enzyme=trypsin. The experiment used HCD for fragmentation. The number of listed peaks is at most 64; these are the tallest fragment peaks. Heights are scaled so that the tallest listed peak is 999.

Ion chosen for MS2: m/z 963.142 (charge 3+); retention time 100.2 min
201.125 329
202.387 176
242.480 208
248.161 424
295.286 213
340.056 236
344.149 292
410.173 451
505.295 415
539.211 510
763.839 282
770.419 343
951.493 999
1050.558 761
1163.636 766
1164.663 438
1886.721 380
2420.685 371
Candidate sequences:
  FFDEVASETDNQLDILVNNAFSAVTK [90%]
Calculated mass: 2886.3923 Da
Share of listed intensity explained: 61%
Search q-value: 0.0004
Observed mass: 2886.404 Da
Fragment ions: y9 = 951.493 | y11 = 1163.636 | y10 = 1050.558 | b4 = 539.211 | b3 = 410.173 | y2 = 248.161 | y5 = 505.295 | y4-NH3^2 = 201.125